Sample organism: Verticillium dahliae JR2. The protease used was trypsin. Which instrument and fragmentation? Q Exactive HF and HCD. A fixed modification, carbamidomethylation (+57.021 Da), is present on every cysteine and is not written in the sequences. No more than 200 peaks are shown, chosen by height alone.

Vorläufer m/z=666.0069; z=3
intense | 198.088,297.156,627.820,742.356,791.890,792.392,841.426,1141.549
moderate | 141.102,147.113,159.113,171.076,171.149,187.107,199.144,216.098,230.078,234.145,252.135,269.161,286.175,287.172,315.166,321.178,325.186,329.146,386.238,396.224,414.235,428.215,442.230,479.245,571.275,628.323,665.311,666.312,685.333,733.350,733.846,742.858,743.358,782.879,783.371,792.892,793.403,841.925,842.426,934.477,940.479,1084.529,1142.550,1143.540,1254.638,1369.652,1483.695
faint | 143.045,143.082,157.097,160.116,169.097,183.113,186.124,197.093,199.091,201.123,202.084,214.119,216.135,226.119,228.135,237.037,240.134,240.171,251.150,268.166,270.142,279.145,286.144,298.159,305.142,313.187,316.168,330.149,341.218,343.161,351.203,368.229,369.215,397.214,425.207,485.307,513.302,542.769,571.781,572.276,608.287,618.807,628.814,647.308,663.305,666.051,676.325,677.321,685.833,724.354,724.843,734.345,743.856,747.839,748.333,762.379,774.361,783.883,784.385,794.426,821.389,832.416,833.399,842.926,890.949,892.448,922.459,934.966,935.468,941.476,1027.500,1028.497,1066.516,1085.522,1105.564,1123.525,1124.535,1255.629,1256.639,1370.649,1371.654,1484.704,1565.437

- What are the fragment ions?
  y1+ 147.113, SV-CO internal 159.113, SV-CO internal iso1 160.116, SV-H2O internal 169.097, VV-CO internal 171.149, KG internal 186.124, SV internal 187.107, b3-H2O+ 198.088, b3-H2O+ iso1 199.091, VV internal 199.144, GGS internal 202.084, VN internal 214.119, b3+ 216.098, y2-H2O+ 216.135, LGG internal 228.135, ND internal 230.078, y2+ 234.145, SVV-H2O internal 268.166, SVV internal 286.175, a4+ 287.172, b4-H2O+ 297.156, b4-H2O+ iso1 298.159, VVN internal 313.187, b4+ 315.166, b4+ iso1 316.168, y3+ 321.178, VND internal 329.146, VND internal iso1 330.149, NDL internal 343.161, a5+ 386.238, b5-H2O+ 396.224, b5+ 414.235, VVND internal 428.215, VNDL internal 442.230, y5+ 479.245, a6+ 485.307, b6+ 513.302, y11++ 542.769, y12++ 571.275, y12++ iso1 571.781, y6+ 608.287, y13-H2O++ 618.807, y13++ 627.820, y13++ iso1 628.323, y7-H2O+ 647.308, y14-H2O++ 676.325, y14++ 685.333, y14++ iso1 685.833, b8-H2O+ 724.354, y15-H2O++ 733.350, y15-NH3++ 733.846, y15-NH3++ iso1 734.345, y15++ 742.356, y15++ iso1 742.858, y15++ iso2 743.358, y15++ iso3 743.856, y16-H2O++ 782.879, y16++ 791.890, y16++ iso1 792.392, y16++ iso2 792.892, y17-H2O++ 832.416, y17++ 841.426, y17++ iso1 841.925, y17++ iso2 842.426, y17++ iso3 842.926, y18++ 890.949, y9-H2O+ 922.459, y19++ 934.477, y9+ 940.479, y9+ iso1 941.476, y10+ 1027.500, y10+ iso1 1028.497, y11-H2O+ 1066.516, y11+ 1084.529, y12-H2O+ 1123.525, y12-H2O+ iso1 1124.535, y12+ 1141.549, y12+ iso1 1142.550, y13+ 1254.638, y14+ 1369.652, y14+ iso1 1370.649, y14+ iso2 1371.654, y15+ 1483.695, y15+ iso1 1484.704

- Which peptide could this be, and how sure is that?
  GASVVVNDLGGSFKGEGTSSK [very high]

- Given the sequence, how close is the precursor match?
  +4.0 ppm, based on a calculated m/z of 666.0042.